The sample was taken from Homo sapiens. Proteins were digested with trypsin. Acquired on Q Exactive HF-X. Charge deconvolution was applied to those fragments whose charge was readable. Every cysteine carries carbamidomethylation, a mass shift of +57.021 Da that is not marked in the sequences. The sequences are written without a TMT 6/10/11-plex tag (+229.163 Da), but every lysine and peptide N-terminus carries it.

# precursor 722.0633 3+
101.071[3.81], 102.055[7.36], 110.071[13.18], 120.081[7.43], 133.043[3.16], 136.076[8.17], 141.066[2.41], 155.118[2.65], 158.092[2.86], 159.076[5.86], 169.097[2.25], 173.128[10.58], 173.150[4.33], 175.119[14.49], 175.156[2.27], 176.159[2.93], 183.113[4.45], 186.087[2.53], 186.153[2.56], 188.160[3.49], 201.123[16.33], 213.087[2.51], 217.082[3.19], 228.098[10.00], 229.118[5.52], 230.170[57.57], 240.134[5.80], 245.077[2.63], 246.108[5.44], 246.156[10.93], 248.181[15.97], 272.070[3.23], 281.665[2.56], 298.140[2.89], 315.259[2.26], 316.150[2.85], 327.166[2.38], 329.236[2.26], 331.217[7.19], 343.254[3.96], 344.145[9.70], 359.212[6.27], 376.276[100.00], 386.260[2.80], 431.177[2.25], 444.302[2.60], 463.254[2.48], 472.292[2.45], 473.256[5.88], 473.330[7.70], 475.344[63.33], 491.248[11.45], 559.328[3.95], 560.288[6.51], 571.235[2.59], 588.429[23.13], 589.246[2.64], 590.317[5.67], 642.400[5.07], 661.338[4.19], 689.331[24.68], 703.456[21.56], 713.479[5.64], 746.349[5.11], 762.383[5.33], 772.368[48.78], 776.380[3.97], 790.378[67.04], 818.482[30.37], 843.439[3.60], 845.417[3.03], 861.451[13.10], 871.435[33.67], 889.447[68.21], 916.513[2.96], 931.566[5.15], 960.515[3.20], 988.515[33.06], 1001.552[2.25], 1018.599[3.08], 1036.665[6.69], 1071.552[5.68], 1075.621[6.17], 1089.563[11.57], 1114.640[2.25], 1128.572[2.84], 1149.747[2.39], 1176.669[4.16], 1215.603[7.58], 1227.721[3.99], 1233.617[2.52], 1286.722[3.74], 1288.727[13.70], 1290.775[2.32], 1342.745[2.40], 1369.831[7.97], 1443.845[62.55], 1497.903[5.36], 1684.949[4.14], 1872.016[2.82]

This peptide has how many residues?
16 residues.

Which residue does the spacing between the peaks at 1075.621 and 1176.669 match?
Spacing 101.048 -> threonine (T), residue mass 101.048.

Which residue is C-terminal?
Lysine, i.e. K.

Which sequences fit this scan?
1. ENSETVVTGSLDDLVK, probability 99%

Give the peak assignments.
102.055 imm(E), 141.066 TG-H2O internal, 159.076 TG internal, 173.128 TV-CO internal, 183.113 TV-H2O internal, 201.123 TV internal, 217.082 SE internal, 228.098 TGS-H2O internal, 229.118 LD internal, 230.170 whole tag, 246.108 TGS internal, 298.140 SLD-H2O internal, 316.150 SLD internal, 331.217 a1, 344.145 LDD internal, 359.212 b1, 376.276 y1, 431.177 SLDD internal, 473.256 b2, 475.344 y2, 560.288 b3, 588.429 y3, 661.338 a4, 689.331 b4, 703.456 y4, 762.383 a5, 772.368 b5-H2O, 790.378 b5, 818.482 y5, 861.451 a6, 871.435 b6-H2O, 889.447 b6, 931.566 y6, 960.515 a7, 988.515 b7, 1018.599 y7, 1071.552 b8-H2O, 1075.621 y8, 1089.563 b8, 1128.572 b9-H2O, 1176.669 y9, 1215.603 b10-H2O, 1233.617 b10

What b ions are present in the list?
b1, b2, b3, b4, b5, b6, b7, b8 and b10.